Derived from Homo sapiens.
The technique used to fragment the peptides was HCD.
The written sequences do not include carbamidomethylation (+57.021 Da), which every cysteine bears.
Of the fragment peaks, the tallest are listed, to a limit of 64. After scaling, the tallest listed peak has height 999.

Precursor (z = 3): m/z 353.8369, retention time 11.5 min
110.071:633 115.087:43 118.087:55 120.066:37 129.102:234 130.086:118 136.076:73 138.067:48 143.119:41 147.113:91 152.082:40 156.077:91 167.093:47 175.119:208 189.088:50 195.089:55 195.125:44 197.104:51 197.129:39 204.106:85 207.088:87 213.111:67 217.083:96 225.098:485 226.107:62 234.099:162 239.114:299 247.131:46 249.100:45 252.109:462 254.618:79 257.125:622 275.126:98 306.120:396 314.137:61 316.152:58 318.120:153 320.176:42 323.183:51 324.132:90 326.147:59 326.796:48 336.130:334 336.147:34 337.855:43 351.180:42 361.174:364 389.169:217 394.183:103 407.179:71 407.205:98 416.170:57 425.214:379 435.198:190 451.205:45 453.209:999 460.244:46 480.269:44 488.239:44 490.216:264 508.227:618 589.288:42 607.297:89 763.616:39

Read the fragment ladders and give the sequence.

The precursor sits at m/z 353.8369 with charge 3+, so the neutral mass is 1058.489 Da.

Reading from the C-terminal end, the y series starts at water plus a proton (19.018):
y1 120.066: +101.048 = T
y2 257.125: +137.059 = H
y3 394.183: +137.058 = H
y4 451.205: +57.022 = G
y5 508.227: +57.022 = G
y6 607.297: +99.070 = V
Step from the last y ion to MH+: 452.20 = residues not identified by this step

b ladder (N-terminus first), start = proton (1.007):
b2 225.098: +224.091 = a gap consistent with H + S
b4 453.209: +228.111 = a gap consistent with D + L/I, or E + V, or M + P

Putting the steps together: <224.091><228.111>VGGHHT. This is not a full sequence.

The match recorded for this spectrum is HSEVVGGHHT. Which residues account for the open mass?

HS accounts for the 224.091 gap (calc. 224.091).
EV accounts for the 228.111 gap (calc. 228.111).
Calculated mass 1058.489 Da; observed 1058.489 Da.

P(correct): 0.99
Interpreted peaks:
b(4): 453.209
imm(H): 110.071
y(2): 257.125
y(5): 508.227
b(2): 225.098
internal GGH: 252.109
a(4): 425.214
b(3)-H2O: 336.130
y(2)-H2O: 239.114
y(5)-H2O: 490.216
internal GGHH: 389.169
b(4)-H2O: 435.198
y(3): 394.183
internal HH: 275.126
internal SE: 217.083
y(6): 607.297
b(2)-H2O: 207.088
y(5)^2: 254.618
y(4)^2: 226.107
a(3): 326.147
internal SEV: 316.152
internal GH: 195.089
a(2): 197.104
internal SE-CO: 189.088
internal GH-CO: 167.093
internal HH-CO: 247.131
y(4): 451.205
internal VGGH: 351.180
y(6)-H2O: 589.288
y(1): 120.066